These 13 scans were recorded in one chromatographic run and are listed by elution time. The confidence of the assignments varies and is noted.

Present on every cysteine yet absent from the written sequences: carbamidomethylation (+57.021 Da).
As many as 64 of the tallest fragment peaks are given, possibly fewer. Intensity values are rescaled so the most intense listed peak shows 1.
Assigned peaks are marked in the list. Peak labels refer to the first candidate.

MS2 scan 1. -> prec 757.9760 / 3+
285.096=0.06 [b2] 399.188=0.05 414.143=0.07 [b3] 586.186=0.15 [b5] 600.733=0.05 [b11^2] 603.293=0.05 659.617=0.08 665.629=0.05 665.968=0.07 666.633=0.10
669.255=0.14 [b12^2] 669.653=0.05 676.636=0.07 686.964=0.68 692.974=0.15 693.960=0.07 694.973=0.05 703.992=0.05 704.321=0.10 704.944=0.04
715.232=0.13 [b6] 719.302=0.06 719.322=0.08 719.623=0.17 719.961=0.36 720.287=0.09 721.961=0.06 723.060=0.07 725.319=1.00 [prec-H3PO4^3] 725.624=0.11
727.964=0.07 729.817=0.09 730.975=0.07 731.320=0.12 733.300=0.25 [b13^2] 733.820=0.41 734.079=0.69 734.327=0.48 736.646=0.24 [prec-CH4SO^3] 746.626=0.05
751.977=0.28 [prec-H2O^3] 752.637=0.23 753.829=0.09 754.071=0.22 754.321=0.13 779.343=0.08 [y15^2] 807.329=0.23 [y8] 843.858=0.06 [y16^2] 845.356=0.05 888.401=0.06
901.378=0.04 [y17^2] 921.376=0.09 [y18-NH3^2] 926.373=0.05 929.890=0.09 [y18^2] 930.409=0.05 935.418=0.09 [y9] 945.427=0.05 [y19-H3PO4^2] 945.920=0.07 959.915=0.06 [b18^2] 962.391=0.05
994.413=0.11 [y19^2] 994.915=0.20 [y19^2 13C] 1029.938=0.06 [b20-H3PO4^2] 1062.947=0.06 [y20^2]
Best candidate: M(+15.99)HEGDEGPGHHHKPGLGEGT(+79.97)P 99%

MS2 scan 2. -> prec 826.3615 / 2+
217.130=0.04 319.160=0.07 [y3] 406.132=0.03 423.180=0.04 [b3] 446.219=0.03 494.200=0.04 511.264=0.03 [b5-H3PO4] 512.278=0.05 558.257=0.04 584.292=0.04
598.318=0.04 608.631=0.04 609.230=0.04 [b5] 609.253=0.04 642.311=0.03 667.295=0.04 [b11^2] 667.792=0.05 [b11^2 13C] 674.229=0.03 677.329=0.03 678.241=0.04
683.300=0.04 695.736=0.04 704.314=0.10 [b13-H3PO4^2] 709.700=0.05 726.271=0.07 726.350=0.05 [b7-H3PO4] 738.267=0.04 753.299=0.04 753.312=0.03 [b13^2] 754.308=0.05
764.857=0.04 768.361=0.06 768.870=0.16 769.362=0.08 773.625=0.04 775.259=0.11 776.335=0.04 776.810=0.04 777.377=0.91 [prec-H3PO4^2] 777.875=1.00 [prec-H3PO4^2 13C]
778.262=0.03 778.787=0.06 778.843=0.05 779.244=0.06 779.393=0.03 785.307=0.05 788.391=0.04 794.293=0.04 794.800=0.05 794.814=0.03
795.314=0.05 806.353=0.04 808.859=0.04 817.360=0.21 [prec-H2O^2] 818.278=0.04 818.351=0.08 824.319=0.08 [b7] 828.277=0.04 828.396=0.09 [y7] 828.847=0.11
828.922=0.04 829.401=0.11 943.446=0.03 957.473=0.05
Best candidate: RVS(+79.97)ADSQPFQHGDK 85%; or RVSADS(+79.97)QPFQHGDK 5%
The doubt is over which residue is modified.

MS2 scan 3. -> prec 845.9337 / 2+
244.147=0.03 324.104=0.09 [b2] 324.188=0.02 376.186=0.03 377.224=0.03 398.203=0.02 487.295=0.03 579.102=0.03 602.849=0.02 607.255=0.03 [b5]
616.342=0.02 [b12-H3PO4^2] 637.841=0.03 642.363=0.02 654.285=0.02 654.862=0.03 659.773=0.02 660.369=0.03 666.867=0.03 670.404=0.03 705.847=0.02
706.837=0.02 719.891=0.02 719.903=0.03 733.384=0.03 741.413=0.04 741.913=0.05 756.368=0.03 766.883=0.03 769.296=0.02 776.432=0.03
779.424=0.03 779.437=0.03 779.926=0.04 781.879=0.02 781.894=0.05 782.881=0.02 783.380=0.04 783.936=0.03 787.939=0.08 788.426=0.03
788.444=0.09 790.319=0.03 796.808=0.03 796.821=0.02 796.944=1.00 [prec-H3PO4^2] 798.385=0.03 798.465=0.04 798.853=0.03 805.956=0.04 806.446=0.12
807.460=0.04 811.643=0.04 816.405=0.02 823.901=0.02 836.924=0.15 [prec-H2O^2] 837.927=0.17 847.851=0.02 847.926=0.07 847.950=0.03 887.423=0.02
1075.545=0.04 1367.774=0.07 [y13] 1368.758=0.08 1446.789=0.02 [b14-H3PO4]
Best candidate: RS(+79.97)PVSTRPLPSASQK 85%

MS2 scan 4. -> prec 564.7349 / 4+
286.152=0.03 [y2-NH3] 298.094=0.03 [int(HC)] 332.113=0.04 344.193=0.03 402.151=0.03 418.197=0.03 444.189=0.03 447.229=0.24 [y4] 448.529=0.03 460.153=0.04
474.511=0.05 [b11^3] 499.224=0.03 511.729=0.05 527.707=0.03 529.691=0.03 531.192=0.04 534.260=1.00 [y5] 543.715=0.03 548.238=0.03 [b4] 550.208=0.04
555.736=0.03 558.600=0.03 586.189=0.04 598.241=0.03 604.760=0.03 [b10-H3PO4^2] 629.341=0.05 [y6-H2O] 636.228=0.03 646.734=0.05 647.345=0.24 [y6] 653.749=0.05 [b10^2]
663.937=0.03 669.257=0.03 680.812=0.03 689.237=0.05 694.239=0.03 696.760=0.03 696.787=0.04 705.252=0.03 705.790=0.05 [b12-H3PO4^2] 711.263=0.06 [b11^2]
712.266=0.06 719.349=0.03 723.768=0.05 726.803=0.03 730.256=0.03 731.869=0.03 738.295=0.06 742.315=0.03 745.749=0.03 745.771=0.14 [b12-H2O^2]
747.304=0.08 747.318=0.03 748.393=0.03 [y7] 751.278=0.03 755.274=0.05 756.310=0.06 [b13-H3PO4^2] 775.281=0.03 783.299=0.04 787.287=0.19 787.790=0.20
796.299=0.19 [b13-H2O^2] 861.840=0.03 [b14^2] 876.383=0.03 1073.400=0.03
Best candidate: LHHCPGNHS(+79.97)WDSTISGSQR 90%

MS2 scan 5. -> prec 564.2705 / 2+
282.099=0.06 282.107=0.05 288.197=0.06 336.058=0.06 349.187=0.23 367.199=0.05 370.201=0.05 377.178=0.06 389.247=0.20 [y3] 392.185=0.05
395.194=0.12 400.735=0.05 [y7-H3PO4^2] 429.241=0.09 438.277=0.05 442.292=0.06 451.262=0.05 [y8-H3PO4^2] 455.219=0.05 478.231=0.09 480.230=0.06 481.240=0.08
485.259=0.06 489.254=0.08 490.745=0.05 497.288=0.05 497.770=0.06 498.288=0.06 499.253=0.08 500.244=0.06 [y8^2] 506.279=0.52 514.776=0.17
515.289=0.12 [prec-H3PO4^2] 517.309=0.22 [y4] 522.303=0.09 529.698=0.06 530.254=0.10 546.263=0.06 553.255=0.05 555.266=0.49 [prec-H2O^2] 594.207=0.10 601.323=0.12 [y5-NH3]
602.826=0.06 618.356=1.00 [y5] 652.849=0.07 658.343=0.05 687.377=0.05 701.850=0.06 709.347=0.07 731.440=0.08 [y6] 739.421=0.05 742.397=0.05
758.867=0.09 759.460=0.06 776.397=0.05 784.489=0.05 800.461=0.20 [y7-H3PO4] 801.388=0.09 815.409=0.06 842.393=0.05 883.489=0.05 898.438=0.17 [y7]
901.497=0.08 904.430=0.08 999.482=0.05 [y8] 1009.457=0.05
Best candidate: QTS(+79.97)ITQTIR 99%

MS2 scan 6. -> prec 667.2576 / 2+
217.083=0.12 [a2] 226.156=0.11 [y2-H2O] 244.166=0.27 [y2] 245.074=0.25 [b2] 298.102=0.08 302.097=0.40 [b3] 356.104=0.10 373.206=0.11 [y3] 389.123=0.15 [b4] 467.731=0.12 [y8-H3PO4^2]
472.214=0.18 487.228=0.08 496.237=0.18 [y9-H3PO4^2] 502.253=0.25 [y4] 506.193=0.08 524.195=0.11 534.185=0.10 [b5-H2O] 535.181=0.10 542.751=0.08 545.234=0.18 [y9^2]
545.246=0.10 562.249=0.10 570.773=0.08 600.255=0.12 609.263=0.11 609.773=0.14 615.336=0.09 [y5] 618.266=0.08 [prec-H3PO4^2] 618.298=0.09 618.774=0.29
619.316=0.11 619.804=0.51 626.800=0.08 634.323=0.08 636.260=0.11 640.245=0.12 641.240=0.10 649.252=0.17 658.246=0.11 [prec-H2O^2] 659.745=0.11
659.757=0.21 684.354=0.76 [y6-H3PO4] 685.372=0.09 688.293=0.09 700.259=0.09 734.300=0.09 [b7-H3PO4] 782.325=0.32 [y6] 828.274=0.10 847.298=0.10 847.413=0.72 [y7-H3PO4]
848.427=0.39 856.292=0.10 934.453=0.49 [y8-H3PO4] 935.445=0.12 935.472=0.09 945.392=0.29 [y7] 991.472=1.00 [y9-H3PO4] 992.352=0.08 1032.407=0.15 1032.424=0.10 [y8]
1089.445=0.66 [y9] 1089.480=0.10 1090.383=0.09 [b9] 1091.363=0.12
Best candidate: DEGSYS(+79.97)LEEPK 99%

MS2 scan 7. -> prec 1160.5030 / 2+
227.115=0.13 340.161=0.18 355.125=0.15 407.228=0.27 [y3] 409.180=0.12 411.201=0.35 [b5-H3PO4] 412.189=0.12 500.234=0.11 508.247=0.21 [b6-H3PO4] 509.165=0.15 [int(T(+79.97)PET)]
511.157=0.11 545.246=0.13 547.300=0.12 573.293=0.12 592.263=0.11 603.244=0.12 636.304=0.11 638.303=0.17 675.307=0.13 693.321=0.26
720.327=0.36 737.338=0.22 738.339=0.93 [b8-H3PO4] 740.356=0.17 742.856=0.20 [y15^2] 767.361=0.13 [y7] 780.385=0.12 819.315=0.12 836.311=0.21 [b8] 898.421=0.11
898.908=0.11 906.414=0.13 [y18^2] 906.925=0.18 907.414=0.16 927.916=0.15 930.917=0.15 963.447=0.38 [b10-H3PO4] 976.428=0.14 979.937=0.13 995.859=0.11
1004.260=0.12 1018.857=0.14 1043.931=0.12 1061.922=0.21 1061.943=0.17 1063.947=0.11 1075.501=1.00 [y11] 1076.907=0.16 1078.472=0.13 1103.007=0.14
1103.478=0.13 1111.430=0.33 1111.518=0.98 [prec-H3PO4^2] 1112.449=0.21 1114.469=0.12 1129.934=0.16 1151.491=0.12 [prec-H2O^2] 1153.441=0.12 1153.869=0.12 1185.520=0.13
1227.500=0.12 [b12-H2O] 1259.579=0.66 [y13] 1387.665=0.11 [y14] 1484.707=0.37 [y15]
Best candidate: GQAAT(+79.97)PETPQPSPPGGSGSEPYK 90%

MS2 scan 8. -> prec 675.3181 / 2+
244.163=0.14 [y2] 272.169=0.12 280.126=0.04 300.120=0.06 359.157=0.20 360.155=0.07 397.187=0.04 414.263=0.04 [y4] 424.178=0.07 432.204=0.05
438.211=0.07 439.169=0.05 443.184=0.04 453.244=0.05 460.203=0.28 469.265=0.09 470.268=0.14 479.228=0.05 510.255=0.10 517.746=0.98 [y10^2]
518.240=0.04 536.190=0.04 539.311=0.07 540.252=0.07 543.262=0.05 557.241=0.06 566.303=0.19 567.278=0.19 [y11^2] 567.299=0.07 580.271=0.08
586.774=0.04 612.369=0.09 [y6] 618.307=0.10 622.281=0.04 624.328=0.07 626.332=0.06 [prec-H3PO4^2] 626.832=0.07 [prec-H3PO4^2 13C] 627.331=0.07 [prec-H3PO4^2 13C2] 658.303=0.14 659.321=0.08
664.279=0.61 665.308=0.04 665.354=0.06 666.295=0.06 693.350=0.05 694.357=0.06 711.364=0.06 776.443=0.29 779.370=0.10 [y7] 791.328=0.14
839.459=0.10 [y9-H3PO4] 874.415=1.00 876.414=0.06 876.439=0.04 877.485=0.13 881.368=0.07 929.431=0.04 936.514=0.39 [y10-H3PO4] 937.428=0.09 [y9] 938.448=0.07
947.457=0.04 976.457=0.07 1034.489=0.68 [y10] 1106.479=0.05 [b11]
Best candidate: ESVPSAS(+79.97)PTGIPK 90%; or ESVPS(+79.97)ASPTGIPK 5%
The doubt is over which residue is modified.

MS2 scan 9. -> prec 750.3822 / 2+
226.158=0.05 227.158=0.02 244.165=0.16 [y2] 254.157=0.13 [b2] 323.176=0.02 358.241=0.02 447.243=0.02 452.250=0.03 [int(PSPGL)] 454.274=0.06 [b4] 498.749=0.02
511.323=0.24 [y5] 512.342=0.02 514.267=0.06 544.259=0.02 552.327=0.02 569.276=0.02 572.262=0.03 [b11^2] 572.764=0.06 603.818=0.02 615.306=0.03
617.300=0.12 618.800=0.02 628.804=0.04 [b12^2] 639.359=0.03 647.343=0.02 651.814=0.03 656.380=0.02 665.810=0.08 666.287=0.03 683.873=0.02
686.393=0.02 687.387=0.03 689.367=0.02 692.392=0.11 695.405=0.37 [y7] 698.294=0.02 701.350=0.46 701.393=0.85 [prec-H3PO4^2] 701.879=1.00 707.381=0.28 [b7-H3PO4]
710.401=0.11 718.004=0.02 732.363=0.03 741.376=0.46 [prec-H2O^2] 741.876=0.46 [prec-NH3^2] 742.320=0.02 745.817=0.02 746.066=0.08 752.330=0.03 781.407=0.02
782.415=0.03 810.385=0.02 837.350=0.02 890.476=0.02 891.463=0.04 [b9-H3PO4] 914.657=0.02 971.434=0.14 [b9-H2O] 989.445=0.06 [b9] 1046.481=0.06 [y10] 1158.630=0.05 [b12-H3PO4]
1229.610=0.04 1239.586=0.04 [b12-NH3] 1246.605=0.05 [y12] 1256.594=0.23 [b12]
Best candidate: RPSLPSS(+79.97)PSPGLPK 55%; or RPSLPS(+79.97)SPSPGLPK 35%
The doubt is over which residue is modified.

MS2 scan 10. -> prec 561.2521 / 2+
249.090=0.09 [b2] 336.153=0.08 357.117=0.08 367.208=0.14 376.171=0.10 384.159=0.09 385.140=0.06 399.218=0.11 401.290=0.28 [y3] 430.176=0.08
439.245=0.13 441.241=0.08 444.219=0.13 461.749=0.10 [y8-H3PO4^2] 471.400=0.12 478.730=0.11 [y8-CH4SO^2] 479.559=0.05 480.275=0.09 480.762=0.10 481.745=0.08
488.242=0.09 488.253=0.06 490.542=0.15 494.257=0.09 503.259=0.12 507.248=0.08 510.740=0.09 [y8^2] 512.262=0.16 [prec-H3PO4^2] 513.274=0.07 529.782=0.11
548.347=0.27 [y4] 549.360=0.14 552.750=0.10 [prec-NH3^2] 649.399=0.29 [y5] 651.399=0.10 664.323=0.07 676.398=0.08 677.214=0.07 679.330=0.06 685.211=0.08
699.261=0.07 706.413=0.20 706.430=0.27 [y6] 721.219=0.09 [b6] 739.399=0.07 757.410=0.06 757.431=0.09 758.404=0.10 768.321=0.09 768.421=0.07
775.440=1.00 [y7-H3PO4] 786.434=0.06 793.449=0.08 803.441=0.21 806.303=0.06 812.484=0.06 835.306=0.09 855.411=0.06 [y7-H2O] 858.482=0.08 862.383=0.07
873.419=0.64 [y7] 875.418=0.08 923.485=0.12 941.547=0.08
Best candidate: TM(+15.99)S(+79.97)GTFLLR 99%

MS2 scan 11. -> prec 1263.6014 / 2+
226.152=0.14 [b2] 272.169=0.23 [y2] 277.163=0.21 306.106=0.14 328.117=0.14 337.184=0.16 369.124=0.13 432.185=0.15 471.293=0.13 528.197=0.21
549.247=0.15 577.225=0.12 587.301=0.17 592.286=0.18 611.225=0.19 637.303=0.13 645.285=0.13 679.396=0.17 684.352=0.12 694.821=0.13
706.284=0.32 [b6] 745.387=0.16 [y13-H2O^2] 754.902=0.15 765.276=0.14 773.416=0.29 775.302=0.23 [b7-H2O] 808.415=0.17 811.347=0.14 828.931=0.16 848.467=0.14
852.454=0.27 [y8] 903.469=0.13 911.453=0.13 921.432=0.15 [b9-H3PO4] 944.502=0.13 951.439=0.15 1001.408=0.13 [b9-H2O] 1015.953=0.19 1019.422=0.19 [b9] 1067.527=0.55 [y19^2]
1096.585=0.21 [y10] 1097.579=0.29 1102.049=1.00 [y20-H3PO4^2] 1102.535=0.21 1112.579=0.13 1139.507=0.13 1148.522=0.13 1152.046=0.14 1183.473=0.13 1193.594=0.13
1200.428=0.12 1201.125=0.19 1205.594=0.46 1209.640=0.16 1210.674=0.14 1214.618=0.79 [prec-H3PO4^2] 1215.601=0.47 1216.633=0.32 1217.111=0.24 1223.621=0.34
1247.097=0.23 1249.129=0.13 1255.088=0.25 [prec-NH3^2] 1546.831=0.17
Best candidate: KPS(+79.97)PSESPEPWKPFPAVSPEPR 80%

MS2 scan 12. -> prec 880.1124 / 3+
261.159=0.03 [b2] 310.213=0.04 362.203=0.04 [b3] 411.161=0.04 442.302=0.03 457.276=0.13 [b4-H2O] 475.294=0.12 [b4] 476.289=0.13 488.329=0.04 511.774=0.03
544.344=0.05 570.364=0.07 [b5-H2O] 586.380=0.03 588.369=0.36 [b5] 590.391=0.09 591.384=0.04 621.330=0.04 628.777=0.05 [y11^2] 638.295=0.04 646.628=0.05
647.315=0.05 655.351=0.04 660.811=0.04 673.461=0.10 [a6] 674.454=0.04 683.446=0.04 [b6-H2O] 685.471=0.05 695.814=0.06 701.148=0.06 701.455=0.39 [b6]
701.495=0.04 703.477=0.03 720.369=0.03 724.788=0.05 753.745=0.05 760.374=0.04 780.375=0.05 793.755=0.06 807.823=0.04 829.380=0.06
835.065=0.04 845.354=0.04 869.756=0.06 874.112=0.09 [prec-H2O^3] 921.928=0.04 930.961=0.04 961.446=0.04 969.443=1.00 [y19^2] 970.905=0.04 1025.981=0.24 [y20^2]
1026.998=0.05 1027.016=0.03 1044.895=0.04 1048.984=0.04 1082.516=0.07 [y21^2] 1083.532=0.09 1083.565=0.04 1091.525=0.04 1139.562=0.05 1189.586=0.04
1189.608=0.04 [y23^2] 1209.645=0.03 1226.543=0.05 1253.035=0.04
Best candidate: FITLLLPGGAQTAVRPGS(+79.97)PSTSTMR 40%; or FITLLLPGGAQTAVRPGSPS(+79.97)TSTMR 20%; or FITLLLPGGAQTAVRPGSPSTS(+79.97)TMR 15%; or FITLLLPGGAQTAVRPGSPST(+79.97)STMR 5%
The doubt is over which residue is modified.

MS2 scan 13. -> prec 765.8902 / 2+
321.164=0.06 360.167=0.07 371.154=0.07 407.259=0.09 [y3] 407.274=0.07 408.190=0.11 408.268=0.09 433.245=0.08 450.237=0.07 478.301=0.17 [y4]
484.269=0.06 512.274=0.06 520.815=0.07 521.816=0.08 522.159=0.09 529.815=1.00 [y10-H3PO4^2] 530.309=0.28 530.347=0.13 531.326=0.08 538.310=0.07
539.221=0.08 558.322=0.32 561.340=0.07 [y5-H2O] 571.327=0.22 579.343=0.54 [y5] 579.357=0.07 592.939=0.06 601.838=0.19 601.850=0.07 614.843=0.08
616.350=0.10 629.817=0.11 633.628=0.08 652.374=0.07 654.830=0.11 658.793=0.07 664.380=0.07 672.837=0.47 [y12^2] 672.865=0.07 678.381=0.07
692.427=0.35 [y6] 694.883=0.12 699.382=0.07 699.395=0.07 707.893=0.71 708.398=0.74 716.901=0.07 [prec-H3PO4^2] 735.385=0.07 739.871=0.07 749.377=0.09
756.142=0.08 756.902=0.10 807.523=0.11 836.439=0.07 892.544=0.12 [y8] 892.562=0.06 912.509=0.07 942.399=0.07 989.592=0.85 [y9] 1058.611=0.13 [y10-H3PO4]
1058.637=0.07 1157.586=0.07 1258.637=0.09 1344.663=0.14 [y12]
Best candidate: SVSTS(+79.97)PSILTAFLK 95%

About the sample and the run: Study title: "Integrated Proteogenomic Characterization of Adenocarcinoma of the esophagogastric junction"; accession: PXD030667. The sample derives from Homo sapiens. The peptides result from digestion with trypsin. Instrument = autoflex.